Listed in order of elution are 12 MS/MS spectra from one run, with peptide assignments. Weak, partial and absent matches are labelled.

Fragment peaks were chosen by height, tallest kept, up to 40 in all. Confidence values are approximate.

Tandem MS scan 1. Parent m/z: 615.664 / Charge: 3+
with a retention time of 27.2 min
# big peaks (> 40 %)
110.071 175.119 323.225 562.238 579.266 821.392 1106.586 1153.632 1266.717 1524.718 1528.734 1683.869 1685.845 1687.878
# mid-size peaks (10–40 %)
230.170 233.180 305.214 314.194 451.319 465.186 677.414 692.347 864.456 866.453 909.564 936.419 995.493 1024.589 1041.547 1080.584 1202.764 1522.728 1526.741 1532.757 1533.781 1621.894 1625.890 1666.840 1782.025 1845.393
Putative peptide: [TMTpro]-GK[TMTpro]DDEIPC[Trioxidation]RR
Confidence: probable, 90%
Modified residues: a TMTpro tag on the N-terminus, a TMTpro tag on K2 and trioxidation on C8; Elemental formula: C63[13C]14H131N19[15N]4O26S; Share of listed intensity explained: 35%; Observed mass: 1843.970 Da; Residues whose order the peaks leave open: G1-D3, P7-R9
Peak identities: 175.119 y_1; 305.214 intact tag; 314.194 y_2-NH3; 465.186 y_3-NH3; 562.238 y_4-NH3; 579.266 y_4; 692.347 y_5; 821.392 y_6; 909.564 b_3; 936.419 y_7; 1024.589 b_4; 1153.632 b_5; 1266.717 b_6

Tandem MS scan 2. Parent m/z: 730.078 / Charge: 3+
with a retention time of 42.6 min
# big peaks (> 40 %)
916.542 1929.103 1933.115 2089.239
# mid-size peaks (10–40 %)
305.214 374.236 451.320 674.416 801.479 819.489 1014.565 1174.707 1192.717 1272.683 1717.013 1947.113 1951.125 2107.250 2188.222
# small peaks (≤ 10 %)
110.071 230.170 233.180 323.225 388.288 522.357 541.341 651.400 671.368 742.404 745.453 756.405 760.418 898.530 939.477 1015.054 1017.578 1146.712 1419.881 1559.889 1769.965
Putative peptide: [TMTpro]-S[Phospho]PAEAK[TMTpro]PPAEAK[TMTpro]
Confidence: secure, 99%
Modified residues: a TMTpro tag on the N-terminus, phosphorylation on S1, a TMTpro tag on K6 and a TMTpro tag on K12; Elemental formula: C76[13C]21H162N17[15N]6O30P; Share of listed intensity explained: 43%; Observed mass: 2187.212 Da; Residues whose order the peaks leave open: P2-E4, A5-K6, P8-A9
Peak identities: 305.214 intact tag; 451.320 y_1; 522.357 y_2; 651.400 y_3; 671.368 b_4-H3PO4; 742.404 b_5-H3PO4; 760.418 b_9-H2O 2+; 801.479 y_5-H2O; 819.489 y_5; 898.530 y_6-H2O; 916.542 y_6; 1174.707 b_6-H3PO4; 1272.683 b_6; 1419.881 y_8; 1717.013 y_11; 2188.222 precursor

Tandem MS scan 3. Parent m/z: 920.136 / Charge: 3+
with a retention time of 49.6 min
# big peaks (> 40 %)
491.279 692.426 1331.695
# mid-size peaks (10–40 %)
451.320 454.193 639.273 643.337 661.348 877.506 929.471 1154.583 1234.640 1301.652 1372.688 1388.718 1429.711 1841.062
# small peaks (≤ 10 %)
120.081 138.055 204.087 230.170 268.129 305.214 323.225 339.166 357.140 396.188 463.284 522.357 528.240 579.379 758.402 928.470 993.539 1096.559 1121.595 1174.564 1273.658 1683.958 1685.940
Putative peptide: [TMTpro]-GEP[Oxidation]GPP[Oxidation]GPAGFAGPP[Oxidation]GADGQP[Oxidation]GAK[TMTpro]
Confidence: outside chance, 35%
Next best: another sequence or form (favoured, 65%)
Observed mass: 2757.386 Da
Peak identities: 120.081 immonium F; 268.129 P[Oxidation]GP internal; 305.214 intact tag; 339.166 P[Oxidation]GPA internal; 357.140 P[Oxidation]GAD internal; 396.188 P[Oxidation]GPAG internal; 451.320 y_1; 454.193 PP[Oxidation]GAD internal; 463.284 a_2; 491.279 b_2; 522.357 y_2; 579.379 y_3; 643.337 b_4-H2O; 661.348 b_4; 692.426 y_4; 758.402 b_5; 877.506 y_6; 928.470 b_7; 1096.559 b_9

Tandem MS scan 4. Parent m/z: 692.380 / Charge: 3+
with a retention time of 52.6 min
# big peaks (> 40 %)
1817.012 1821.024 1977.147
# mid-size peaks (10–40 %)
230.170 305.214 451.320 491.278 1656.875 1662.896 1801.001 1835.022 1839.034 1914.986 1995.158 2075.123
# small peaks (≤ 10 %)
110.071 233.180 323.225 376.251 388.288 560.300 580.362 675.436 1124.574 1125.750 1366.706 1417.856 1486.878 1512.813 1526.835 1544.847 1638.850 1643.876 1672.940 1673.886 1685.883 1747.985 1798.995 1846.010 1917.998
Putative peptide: [TMTpro]-ADS[Phospho]YEK[TMTpro]LEK[TMTpro]
Confidence: probable, 90%
Modified residues: a TMTpro tag on the N-terminus, phosphorylation on S3, a TMTpro tag on K6 and a TMTpro tag on K9; Elemental formula: C71[13C]21H151N14[15N]6O30P; Share of listed intensity explained: 18%; Observed mass: 2074.118 Da; Residues whose order the peaks leave open: Y4-E5, K6-L7
Peak identities: 305.214 intact tag; 376.251 b_1; 451.320 y_1; 491.278 b_2; 560.300 b_3-H3PO4; 580.362 y_2; 675.436 y_3-H2O; 1125.750 y_4; 1417.856 y_6; 1486.878 y_7-H3PO4; 1526.835 b_8-H3PO4; 2075.123 precursor

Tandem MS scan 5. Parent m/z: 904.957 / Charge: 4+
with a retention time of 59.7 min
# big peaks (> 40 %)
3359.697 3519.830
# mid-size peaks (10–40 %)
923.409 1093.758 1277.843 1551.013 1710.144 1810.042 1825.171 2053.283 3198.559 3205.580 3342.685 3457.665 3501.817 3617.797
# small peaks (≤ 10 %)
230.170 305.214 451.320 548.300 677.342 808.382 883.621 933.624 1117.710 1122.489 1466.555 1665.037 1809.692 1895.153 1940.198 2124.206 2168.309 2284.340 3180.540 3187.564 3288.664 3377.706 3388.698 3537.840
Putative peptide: [TMTpro]-QDEMDES[Phospho]DDDLDDK[TMTpro]PSPIK[TMTpro]K[TMTpro]
Confidence: probable, 95%
Modified residues: a TMTpro tag on the N-terminus, phosphorylation on S7, a TMTpro tag on K14, a TMTpro tag on K19 and a TMTpro tag on K20; Elemental formula: C126[13C]28H251N28[15N]8O57PS; Share of listed intensity explained: 26%; Observed mass: 3615.799 Da; Residues whose order the peaks leave open: Q1-D2, E6-D9, P15-S16, P17-I18
Peak identities: 305.214 intact tag; 451.320 y_1; 548.300 b_2; 677.342 b_3; 808.382 b_4; 883.621 y_2; 923.409 b_5; 1093.758 y_4; 1277.843 y_6; 1466.555 b_10-H3PO4; 1710.144 y_7; 1809.692 b_13-H3PO4; 1825.171 y_8; 1940.198 y_9; 2053.283 y_10; 2168.309 y_11

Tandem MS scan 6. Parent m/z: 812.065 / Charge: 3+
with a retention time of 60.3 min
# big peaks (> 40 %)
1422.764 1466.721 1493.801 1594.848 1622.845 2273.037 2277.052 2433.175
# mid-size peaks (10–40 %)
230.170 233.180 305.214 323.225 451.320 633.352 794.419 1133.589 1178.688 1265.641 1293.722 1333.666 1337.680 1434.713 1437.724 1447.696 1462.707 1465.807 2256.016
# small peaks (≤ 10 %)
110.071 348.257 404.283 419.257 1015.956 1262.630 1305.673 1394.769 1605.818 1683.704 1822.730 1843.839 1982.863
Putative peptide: unassigned
Observed mass: 2433.173 Da

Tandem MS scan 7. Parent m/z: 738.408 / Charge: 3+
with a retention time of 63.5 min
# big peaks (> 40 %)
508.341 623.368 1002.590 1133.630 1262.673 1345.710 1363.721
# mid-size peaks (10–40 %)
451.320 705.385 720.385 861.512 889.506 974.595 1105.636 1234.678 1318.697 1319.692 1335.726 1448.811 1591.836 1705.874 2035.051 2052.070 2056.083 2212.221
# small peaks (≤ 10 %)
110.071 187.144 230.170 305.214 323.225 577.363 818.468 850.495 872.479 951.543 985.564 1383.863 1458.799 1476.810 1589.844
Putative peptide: [TMTpro]-RDEIAIMETINN[Deamidated]GK[TMTpro]
Confidence: secure, 99%
Modified residues: a TMTpro tag on the N-terminus, deamidation on N12 and a TMTpro tag on K14; Elemental formula: C82[13C]14H163N21[15N]4O31S; Share of listed intensity explained: 81%; Observed mass: 2212.202 Da; Residues whose order the peaks leave open: R1-E3
Peak identities: 305.214 intact tag; 451.320 y_1; 508.341 y_2; 623.368 y_3; 705.385 b_3; 720.385 y_4-NH3; 818.468 b_4; 850.495 y_5; 861.512 a_5; 872.479 b_5-NH3; 889.506 b_5; 951.543 y_6; 974.595 a_6; 985.564 b_6-NH3; 1002.590 b_6; 1105.636 a_7; 1133.630 b_7; 1234.678 a_8; 1262.673 b_8; 1335.726 a_9; 1345.710 b_9-H2O; 1363.721 b_9; 1448.811 a_10; 1458.799 b_10-H2O; 1476.810 b_10; 1705.874 b_12

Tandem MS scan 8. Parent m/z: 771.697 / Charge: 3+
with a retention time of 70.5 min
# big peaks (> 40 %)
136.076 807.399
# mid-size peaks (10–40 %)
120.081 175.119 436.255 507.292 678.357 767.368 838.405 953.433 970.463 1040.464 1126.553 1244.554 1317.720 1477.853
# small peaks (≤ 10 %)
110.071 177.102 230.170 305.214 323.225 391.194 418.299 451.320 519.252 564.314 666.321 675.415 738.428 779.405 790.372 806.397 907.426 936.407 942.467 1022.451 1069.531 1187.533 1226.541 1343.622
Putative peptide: [TMTpro]-MAGNEYVGFSN[Deamidated]ATFQSER
Confidence: secure, 99%
Modified residues: a TMTpro tag on the N-terminus and deamidation on N11; Elemental formula: C94[13C]7H150N24[15N]2O34S; Share of listed intensity explained: 88%; Observed mass: 2312.069 Da; Residues whose order the peaks leave open: S16-E17
Peak identities: 120.081 immonium F; 136.076 immonium Y; 175.119 y_1; 305.214 intact tag; 391.194 y_3; 436.255 b_1; 507.292 b_2; 519.252 y_4; 564.314 b_3; 666.321 y_5; 678.357 b_4; 767.368 y_6; 779.405 a_5; 790.372 b_5-NH3; 807.399 b_5; 838.405 y_7; 936.407 y_8-NH3; 942.467 a_6; 953.433 y_8; 970.463 b_6; 1022.451 y_9-H2O; 1040.464 y_9; 1069.531 b_7; 1126.553 b_8; 1187.533 y_10; 1226.541 y_11-H2O; 1244.554 y_11; 1343.622 y_12

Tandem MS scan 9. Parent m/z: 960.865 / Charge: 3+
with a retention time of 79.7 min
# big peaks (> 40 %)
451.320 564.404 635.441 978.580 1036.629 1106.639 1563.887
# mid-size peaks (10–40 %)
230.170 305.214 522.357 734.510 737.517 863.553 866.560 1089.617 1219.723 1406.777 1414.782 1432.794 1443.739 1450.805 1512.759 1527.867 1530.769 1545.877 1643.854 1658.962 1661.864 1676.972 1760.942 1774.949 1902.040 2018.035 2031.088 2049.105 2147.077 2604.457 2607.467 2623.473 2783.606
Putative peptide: [TMTpro]-K[TMTpro]ETS[Phospho]PETSLIQDEVALK[TMTpro]
Confidence: probable, 90%
Next best: [TMTpro]-K[TMTpro]ET[Phospho]SPETSLIQDEVALK[TMTpro] (outside chance, 5%)
Modified residues: a TMTpro tag on the N-terminus, a TMTpro tag on K1, phosphorylation on S4 and a TMTpro tag on K17; Elemental formula: C105[13C]21H214N23[15N]6O43P; Share of listed intensity explained: 75%; Observed mass: 2879.573 Da; Residues whose order the peaks leave open: T3-L9
Peak identities, taking the likeliest candidate: 305.214 intact tag; 451.320 y_1; 564.404 y_2; 635.441 y_3; 734.510 y_4; 737.517 b_1; 863.553 y_5; 866.560 b_2; 978.580 y_6; 1036.629 b_4-H3PO4; 1089.617 y_7-NH3; 1106.639 y_7; 1219.723 y_8; 1443.739 b_7-H2O; 1450.805 b_8-H3PO4; 1530.769 b_8-H2O; 1563.887 b_9-H3PO4; 1643.854 b_9-H2O; 1661.864 b_9; 1676.972 b_10-H3PO4; 1774.949 b_10; 2018.035 b_12; 2049.105 b_13-H3PO4; 2147.077 b_13

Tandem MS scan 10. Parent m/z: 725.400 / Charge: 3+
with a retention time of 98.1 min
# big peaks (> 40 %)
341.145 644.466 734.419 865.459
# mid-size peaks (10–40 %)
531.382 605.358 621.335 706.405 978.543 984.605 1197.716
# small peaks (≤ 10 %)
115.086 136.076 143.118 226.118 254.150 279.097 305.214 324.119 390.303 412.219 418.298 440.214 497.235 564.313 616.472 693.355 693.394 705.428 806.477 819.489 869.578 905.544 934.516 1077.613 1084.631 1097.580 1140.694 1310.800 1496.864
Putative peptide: [TMTpro]-GAMGIMLVYDITN[Ammonia-loss]GK[TMTpro]
Confidence: favoured, 75%
Next best: another sequence or form (outside chance, 25%)
Observed mass: 2173.178 Da
Peak identities: 136.076 immonium Y; 279.097 YD internal; 305.214 intact tag; 564.313 b_3; 605.358 y_3; 621.335 b_4; 706.405 y_4; 734.419 b_5; 819.489 y_5; 865.459 b_6; 934.516 y_6; 978.543 b_7; 1077.613 b_8; 1097.580 y_7

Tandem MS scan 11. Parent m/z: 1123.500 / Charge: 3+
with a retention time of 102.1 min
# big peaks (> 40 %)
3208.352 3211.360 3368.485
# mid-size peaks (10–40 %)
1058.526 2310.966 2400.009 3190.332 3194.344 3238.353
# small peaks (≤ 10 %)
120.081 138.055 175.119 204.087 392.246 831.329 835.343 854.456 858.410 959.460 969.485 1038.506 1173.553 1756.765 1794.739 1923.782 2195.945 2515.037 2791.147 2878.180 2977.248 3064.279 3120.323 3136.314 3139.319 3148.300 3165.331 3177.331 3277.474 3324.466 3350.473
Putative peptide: [TMTpro]-SVSFEDSLFEEC[Carbamidomethyl]YFEDVTSSNTFFR, carrying a sodium ion in place of a proton (+21.982 Da) at an undetermined site
Confidence: probable, 90%
Observed mass: 3367.478 Da
Peak identities: 120.081 immonium F; 175.119 y_1; 392.246 b_1; 854.456 b_5; 858.410 y_7; 959.460 y_8; 969.485 b_6; 1038.506 b_7-H2O; 1058.526 y_9; 1173.553 y_10; 1756.765 b_12; 1923.782 y_15; 2195.945 b_15; 2310.966 b_16; 2400.009 y_19; 2515.037 y_20; 2791.147 y_22; 2878.180 y_23; 2977.248 y_24; 3177.331 b_24-NH3; 3368.485 precursor

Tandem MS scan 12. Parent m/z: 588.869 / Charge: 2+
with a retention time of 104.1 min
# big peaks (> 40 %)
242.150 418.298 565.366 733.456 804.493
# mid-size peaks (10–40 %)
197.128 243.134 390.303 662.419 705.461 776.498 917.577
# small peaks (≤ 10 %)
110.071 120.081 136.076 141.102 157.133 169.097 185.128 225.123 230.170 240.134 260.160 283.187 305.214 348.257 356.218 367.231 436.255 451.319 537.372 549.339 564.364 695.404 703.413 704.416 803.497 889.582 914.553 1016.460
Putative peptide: [TMTpro]-IFPAALQL
Confidence: secure, 99%
Modified residues: a TMTpro tag on the N-terminus; Elemental formula: C51[13C]7H94N10[15N]2O13; Share of listed intensity explained: 87%; Observed mass: 1175.723 Da; Residues whose order the peaks leave open: Q7-L8
Peak identities: 120.081 immonium F; 141.102 PA-CO internal; 157.133 AL-CO internal; 169.097 PA internal; 185.128 AL internal; 240.134 PAA internal; 242.150 y_2-H2O; 243.134 y_2-NH3; 260.160 y_2; 305.214 intact tag; 356.218 y_3-NH3; 390.303 a_1; 418.298 b_1; 537.372 a_2; 565.366 b_2; 662.419 b_3; 705.461 a_4; 733.456 b_4; 776.498 a_5; 804.493 b_5; 889.582 a_6; 917.577 b_6

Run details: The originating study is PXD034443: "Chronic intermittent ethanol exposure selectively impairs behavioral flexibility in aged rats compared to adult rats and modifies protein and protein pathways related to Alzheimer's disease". Biological source: Rattus norvegicus. The sample: material: hippocampus; time: aged (70 weeks old at start); tmt mix: ethanol gavage and water gavage rats; fraction: 19. Protease used: trypsin. The experiment used Q Exactive HF as its mass spectrometer.